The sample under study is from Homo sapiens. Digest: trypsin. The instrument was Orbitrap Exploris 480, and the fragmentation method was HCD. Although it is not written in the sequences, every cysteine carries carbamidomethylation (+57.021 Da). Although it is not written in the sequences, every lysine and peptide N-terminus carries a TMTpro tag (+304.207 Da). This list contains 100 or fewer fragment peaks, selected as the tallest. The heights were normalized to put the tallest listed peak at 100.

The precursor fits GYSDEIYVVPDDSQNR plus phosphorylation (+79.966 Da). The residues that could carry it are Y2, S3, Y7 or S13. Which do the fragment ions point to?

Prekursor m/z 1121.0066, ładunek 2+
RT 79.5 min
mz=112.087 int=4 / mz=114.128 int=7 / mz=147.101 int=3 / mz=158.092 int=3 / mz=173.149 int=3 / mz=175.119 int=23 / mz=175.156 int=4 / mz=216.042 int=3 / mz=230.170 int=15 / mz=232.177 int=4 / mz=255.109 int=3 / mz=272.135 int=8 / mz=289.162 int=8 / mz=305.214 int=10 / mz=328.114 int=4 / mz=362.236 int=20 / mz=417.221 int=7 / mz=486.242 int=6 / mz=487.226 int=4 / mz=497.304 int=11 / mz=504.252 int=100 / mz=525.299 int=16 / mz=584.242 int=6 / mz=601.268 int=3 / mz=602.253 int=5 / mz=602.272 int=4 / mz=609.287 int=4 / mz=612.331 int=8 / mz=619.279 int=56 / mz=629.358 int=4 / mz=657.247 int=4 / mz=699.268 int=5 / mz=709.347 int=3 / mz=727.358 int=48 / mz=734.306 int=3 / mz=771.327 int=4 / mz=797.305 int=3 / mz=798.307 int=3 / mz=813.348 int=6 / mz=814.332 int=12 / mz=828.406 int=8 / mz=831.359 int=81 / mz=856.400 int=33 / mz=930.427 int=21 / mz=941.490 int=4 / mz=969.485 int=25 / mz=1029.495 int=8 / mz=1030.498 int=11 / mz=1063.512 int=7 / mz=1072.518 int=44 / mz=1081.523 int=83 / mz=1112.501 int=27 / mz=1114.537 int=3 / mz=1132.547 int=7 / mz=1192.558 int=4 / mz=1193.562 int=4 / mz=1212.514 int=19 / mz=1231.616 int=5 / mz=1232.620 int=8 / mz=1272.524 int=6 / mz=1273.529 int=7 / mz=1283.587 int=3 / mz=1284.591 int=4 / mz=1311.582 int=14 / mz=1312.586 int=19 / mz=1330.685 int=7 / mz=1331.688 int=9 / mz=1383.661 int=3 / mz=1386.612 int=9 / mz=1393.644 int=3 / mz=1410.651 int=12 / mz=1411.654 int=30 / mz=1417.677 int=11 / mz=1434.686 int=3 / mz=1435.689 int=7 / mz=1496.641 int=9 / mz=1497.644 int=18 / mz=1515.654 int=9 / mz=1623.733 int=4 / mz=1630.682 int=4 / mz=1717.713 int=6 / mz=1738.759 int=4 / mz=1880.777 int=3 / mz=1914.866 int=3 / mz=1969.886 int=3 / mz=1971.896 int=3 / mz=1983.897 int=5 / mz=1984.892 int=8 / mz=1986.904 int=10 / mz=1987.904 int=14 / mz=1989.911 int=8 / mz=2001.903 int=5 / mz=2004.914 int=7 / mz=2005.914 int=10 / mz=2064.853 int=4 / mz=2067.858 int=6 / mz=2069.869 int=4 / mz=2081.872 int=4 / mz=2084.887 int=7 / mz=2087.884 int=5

Site: Y7. Peptide: GYSDEIY[Phospho]VVPDDSQNR. It is Y7, and not S3, that fits b4 at 727.358, b5 at 856.400 and b6 at 969.485. Y7 fits b4 at 727.358, b5 at 856.400 and b6 at 969.485; the alternative, Y2, fails to. The site that agrees with y4 at 504.252, y5 at 619.279 and y7 at 831.359 is Y7 and not S13.

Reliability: near certain, 99%
What each peak is: 504.252 -> y4, 831.359 -> y7, 619.279 -> y5, 727.358 -> b4, 856.400 -> b5, 1112.501 -> precursor-17(2+), 969.485 -> b6, 175.119 -> y1, 930.427 -> y8, 362.236 -> b1, 1312.586 -> b8 isotope, 1212.514 -> b7, 525.299 -> b2, 1311.582 -> b8, 1410.651 -> b9, 814.332 -> y7-17, 497.304 -> a2, 305.214 -> tag ion, 1496.641 -> y12-18, 272.135 -> y2-17, 612.331 -> b3, 289.162 -> y2, 1029.495 -> y9, 828.406 -> a5, 1273.529 -> y10 isotope, 417.221 -> y3, 1272.524 -> y10, 813.348 -> y7-18, 486.242 -> y4-18, 602.253 -> y5-17, 112.087 -> Imm-R-17, 941.490 -> a6, 328.114 -> internal-PDD, 657.247 -> internal-PDDSQN, 487.226 -> y4-17, 1284.591 -> a8 isotope, 709.347 -> b4-18, 734.306 -> y6, 216.042 -> Imm-Y(ph), 1283.587 -> a8, 158.092 -> y1-17, 601.268 -> y5-18